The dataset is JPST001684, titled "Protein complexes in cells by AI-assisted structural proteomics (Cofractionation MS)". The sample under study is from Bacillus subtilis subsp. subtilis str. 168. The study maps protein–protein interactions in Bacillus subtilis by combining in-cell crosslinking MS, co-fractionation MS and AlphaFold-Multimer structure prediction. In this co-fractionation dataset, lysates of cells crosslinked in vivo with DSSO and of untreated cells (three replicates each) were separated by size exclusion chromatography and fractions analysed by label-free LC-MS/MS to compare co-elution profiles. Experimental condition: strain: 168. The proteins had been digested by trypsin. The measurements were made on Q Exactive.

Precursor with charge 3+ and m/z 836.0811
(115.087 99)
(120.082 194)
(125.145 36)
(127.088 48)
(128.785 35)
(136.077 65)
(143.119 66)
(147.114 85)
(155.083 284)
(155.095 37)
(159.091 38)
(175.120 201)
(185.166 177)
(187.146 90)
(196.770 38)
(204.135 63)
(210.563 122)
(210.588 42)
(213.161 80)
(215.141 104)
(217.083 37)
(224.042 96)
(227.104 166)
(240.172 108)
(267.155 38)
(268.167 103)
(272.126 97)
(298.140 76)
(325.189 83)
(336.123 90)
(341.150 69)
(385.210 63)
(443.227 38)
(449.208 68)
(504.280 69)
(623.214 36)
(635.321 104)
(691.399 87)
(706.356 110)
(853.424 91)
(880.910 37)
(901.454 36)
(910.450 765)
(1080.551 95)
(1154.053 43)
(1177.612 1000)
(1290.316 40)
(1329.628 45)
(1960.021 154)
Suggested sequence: YDGLVEQIGGPEAPGIGFAMSIER (90%)
Elemental formula: C111H172N28O36S
Theoretical neutral mass: 2505.2210 Da
Precursor error: +0.2 ppm
Matched intensity: 70%
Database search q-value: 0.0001
Organism: Bacillus subtilis
Measured neutral mass: 2505.221 Da
Order taken from the database: Y1-G3, V5-A13, G15-I16, S21-E23
Fragment assignments: 120.082 = F immonium | 127.088 = int(GP-CO) | 136.077 = Y immonium | 155.083 = int(GP) | 175.120 = y1 | 185.166 = int(LV-CO) | 213.161 = int(LV) | 227.104 = int(PE) | 268.167 = int(PGI) | 298.140 = int(PEA) | 325.189 = int(IGGP) | 336.123 = b3 | 341.150 = int(GGPE) | 385.210 = int(DGLV) | 449.208 = b4 | 504.280 = y4 | 635.321 = y5 | 706.356 = y6 | 853.424 = y7 | 910.450 = y8 | 1080.551 = y10 | 1177.612 = y11 | 1329.628 = b13